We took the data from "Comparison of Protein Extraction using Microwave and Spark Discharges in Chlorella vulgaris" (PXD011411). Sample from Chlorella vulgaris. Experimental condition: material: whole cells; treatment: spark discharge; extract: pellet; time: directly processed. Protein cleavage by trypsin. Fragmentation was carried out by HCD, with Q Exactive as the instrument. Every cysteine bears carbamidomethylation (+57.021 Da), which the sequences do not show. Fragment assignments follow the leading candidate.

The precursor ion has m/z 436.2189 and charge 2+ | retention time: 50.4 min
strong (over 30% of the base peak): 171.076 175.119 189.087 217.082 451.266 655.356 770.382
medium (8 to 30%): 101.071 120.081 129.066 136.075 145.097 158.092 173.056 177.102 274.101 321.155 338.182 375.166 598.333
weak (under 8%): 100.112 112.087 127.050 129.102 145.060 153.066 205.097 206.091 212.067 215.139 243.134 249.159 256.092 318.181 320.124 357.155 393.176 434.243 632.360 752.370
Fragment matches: 175.119 = y1 +R, 338.182 = y2 +Y, 451.266 = y3 +I, 598.333 = y4 +F, 655.356 = y5 +G, 770.382 = y6 +D, 217.082 = b2 +TD, 274.101 = b3 +G, 158.092 = y1-NH3, 321.155 = y2-NH3, 434.243 = y3-NH3, 752.370 = y6-H2O, 256.092 = b3-H2O, 189.087 = a2, 145.060 = internal DG-CO, 173.056 = internal DG, 177.102 = internal GF-CO, 205.097 = internal GF, 318.181 = internal GFI, 320.124 = internal DGF, 112.087 = immonium R-NH3, 120.081 = immonium F, 136.075 = immonium Y
Candidate peptides:
#1 TDGFIYR: 0.99
PTMs: none | Molecular formula: C40H58N10O12 | Monoisotopic mass: 870.4236 Da | Error: -0.4 ppm | Bond coverage: 6 of 6 | Order not fixed by the main ion series: none